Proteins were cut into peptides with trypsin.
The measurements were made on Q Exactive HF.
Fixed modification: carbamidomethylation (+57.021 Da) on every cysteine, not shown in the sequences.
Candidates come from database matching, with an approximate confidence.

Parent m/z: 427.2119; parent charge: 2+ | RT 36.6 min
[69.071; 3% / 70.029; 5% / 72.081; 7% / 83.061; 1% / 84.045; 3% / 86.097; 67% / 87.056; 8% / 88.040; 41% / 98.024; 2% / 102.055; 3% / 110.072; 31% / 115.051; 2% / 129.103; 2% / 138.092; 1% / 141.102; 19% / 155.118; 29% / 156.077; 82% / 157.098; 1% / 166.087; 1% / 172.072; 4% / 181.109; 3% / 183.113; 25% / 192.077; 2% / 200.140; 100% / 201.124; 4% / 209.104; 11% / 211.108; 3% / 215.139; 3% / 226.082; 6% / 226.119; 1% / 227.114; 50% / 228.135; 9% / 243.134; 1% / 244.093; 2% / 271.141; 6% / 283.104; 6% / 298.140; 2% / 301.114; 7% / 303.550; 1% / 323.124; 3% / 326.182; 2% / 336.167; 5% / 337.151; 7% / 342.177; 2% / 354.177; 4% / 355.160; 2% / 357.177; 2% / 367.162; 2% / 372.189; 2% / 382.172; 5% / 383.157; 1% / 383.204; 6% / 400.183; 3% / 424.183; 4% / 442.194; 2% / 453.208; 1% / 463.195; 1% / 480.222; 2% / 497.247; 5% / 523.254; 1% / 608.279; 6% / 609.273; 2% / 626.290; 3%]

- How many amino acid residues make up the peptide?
  Peptide length = 7 residues.

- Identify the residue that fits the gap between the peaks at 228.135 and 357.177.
  The gap amounts to 129.042; the matching residue is glutamate (E) at residue mass 129.043.

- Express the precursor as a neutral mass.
  In daltons, 852.409, from (m/z − 1.00728) × 2.

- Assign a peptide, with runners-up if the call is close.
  {"LNENHLN": "probable"}

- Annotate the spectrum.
  84.05  Imm-E-H2O
86.10  Imm-L/I
87.06  Imm-N
102.06  Imm-E
110.07  Imm-H
115.05  y1-H2O
200.14  a2
211.11  b2-NH3
228.14  b2
357.18  b3
383.20  y3
453.21  b4-H2O
480.22  y4-NH3
497.25  y4
608.28  b5
626.29  y5

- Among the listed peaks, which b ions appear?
  b2, b3 and b5.

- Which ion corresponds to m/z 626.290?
  The peak at m/z 626.290 is assigned to y5, which represents the last 5 residues (ENHLN), charge 1+.

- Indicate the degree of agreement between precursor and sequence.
  By calculation the m/z is 427.2118, which means an error of +0.3 ppm.